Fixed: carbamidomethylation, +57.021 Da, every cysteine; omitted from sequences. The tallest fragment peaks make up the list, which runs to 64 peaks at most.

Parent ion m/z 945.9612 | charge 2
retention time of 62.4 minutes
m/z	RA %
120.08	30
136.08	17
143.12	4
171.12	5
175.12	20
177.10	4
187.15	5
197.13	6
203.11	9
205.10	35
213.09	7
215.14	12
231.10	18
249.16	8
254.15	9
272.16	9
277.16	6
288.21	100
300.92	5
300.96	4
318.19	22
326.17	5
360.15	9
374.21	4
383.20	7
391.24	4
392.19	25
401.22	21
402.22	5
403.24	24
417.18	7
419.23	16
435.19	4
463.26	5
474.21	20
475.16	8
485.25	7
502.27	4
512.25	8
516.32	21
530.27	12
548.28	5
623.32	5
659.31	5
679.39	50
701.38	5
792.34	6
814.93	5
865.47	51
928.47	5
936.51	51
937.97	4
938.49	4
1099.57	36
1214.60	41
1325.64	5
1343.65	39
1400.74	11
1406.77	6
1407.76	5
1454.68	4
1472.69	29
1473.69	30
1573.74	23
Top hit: FGLTEEDYAWYLDLR
Assignment confidence: 99%
Modifications: none
Formula: C89H123N19O27
Calculated monoisotopic mass: 1889.8836 Da
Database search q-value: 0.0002
Protein: Asparagine--tRNA ligase (asnS, A0AAW9KA48)
Residues: 376-390
Organism: Carnobacterium maltaromaticum
Observed mass: 1889.908 Da
Marked peaks:
* 175.12 = y1
* 288.21 = y2
* 403.24 = y3
* 516.32 = y4
* 679.39 = y5
* 865.47 = y6
* 936.51 = y7
* 1099.57 = y8
* 1214.60 = y9
* 1343.65 = y10
* 1472.69 = y11
* 1573.74 = y12
* 205.10 = b2
* 318.19 = b3
* 419.23 = b4
* 548.28 = b5
* 1325.64 = y10-H2O
* 1454.68 = y11-H2O
* 401.22 = b4-H2O
* 530.27 = b5-H2O
* 659.31 = b6-H2O
* 177.10 = a2
* 391.24 = a4
* 143.12 = int. GL-CO
* 171.12 = int. GL
* 187.15 = int. LT-CO
* 197.13 = int. LT-H2O
* 203.11 = int. TE-CO
* 213.09 = int. TE-H2O
* 215.14 = int. LT
* 231.10 = int. TE
* 249.16 = int. YL-CO
* 254.15 = int. GLT-H2O
* 272.16 = int. GLT
* 277.16 = int. YL
* 360.15 = int. TEE
* 392.19 = int. YLD
* 120.08 = imm(F)
* 136.08 = imm(Y)
* 1473.69 = y11+i

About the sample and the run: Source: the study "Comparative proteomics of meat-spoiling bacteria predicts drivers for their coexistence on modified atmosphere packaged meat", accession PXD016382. Sample details: material: bacterial cells; medium: meat simulation medium; time: exponential growth phase. Digestion enzyme: trypsin. Mass spectrometer Q Exactive HF-X, fragmentation HCD.